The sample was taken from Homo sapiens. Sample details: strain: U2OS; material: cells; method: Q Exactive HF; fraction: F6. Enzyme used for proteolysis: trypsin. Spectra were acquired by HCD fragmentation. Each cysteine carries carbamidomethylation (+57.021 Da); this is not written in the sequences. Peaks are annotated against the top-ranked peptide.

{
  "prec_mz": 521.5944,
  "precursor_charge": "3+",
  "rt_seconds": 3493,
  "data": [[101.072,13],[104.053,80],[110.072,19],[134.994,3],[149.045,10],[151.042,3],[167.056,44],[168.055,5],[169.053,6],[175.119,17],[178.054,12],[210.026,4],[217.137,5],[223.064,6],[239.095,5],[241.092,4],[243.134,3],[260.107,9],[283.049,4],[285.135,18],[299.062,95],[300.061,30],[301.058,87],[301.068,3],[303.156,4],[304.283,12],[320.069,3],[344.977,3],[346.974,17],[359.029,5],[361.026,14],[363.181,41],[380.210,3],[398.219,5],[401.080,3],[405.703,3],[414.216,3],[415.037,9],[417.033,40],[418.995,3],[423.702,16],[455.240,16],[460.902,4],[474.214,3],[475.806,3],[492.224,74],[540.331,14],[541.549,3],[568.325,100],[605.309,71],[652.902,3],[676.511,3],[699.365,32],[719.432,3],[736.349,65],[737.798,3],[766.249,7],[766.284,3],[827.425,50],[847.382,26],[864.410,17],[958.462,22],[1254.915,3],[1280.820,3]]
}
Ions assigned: 175.119 [y1]; 363.181 [y3]; 492.224 [y4]; 605.309 [y5]; 303.156 [y5^2+]; 736.349 [y6]; 864.410 [y7]; 285.135 [b2]; 398.219 [b3]; 455.240 [b4]; 568.325 [b5]; 699.365 [b6]; 827.425 [b7]; 414.216 [b7^2+]; 958.462 [b8]; 474.214 [y4-18]; 847.382 [y7-17]; 423.702 [y7-18^2+]; 380.210 [b3-18]; 405.703 [b7-17^2+]; 540.331 [a5]; 243.134 [internal-IE]; 260.107 [internal-MQ]; 101.072 [imm(Q)]; 104.053 [imm(M)]; 110.072 [imm(H)]
Call: HFIGLMQMIEGMR - very strong, 99%
Calculated mass: 1561.7567 Da
Mass error: +3.0 ppm
Explained intensity: 61%
Taxon: Homo sapiens
Order not shown by the fragments: H1-F2, G11-M12